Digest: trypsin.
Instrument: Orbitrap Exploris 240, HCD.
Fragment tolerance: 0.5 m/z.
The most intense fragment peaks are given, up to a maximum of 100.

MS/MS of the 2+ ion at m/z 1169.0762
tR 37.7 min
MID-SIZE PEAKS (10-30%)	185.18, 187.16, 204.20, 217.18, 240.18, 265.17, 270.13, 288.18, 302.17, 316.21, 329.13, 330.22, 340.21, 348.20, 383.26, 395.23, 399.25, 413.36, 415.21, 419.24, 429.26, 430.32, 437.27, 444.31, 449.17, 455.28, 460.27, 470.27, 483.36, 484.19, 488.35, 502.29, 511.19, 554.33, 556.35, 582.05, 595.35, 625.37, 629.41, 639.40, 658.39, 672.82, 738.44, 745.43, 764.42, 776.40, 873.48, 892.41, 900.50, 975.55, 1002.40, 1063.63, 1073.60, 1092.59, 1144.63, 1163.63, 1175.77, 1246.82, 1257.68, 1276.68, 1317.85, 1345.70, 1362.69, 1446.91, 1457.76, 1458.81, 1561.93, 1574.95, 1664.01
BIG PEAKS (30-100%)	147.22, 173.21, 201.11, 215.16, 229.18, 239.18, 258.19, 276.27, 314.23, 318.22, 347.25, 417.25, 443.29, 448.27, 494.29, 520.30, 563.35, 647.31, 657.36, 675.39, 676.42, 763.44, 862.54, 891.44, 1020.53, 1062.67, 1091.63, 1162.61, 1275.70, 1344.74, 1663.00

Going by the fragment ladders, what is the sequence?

Precursor neutral mass is 2336.138 Da (m/z 1169.0762, charge state 2+).

y ladder, read from the C-terminal end, beginning with water plus a proton (19.018):
y1 147.22: +128.20 = K/Q
y2 276.27: +129.05 = E
y3 347.25: +70.98 = A
y4 448.27: +101.02 = T
y5 563.35: +115.08 = D
y6 676.42: +113.07 = L/I
y7 763.44: +87.02 = S
y8 862.54: +99.10 = V
y9 975.55: +113.01 = L/I
y10 1062.67: +87.12 = S
y11 1175.77: +113.10 = L/I
y12 1246.82: +71.05 = A
y13 1317.85: +71.03 = A
y14 1446.91: +129.06 = E
y15 1561.93: +115.02 = D
y16 1663.00: +101.07 = T
From: last y ion; to: whole peptide (MH+); difference: 674.15 = residues not identified by this step

The b ladder begins at 1.007 (a proton) and is read from the N-terminus:
b2 173.21: +172.20 = a gap (could be A + T, or D + G, in either order)
b4 437.27: +264.06 = a gap (could be T + Y, in either order)
b6 675.39: +238.12 = a gap (could be H + T, in either order)
b7 776.40: +101.01 = T
b8 891.44: +115.04 = D
b9 1020.53: +129.09 = E
b10 1091.63: +71.10 = A
b11 1162.61: +70.98 = A
b12 1275.70: +113.09 = L/I
b13 1362.69: +86.99 = S
b15 1574.95: +212.26 = a gap (could be D + P, or L/I + V, in either order)

The steps fix <172.20><264.06><238.12>TDEAALSLVSLDTAE(K/Q), where a mass stands for residues that they leave open. L stands for leucine or isoleucine, which have the same mass.

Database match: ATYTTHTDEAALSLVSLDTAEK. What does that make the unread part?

172.20: AT, 172.085 by calculation
264.06: YT, 264.111 by calculation
238.12: TH, 238.107 by calculation
Its calculated mass is 2336.138 Da, and the precursor gives 2336.138.

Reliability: 99%
Fragment ions:
y(7) 763.44
y(4) 448.27
y(5) 563.35
b(11) 1162.61
b(10) 1091.63
y(3) 347.25
y(2) 276.27
y(2)-18 258.19
y(6) 676.42
y(10) 1062.67
b(13)-18 1344.74
b(9) 1020.53
b(8) 891.44
b(6)-18 657.36
y(8) 862.54
y(1) 147.22
b(12) 1275.70
b(6) 675.39
b(3)-18 318.22
b(5)-18 520.30
y(16) 1663.00
b(2) 173.21
y(13) 1317.85
b(13) 1362.69
y(7) M+1 764.42
y(11) 1175.77
b(7) 776.40
b(4)-18 419.24
b(14)-18 1457.76
y(12) 1246.82
b(11) M+1 1163.63
y(15) 1561.93
b(4) 437.27
y(10) M+1 1063.63
y(9) 975.55
y(16) M+1 1664.01
y(4)-18 430.32
b(12) M+1 1276.68
y(7)-18 745.43
b(10) M+1 1092.59
b(13)-18 M+1 1345.70
y(4) M+1 449.17
b(15) 1574.95
b(10)-18 1073.60
b(8)-18 873.48
y(14) 1446.91
y(17)^2 900.50
b(14)-18 M+1 1458.81
b(8) M+1 892.41
b(11)-18 1144.63
b(12)-18 1257.68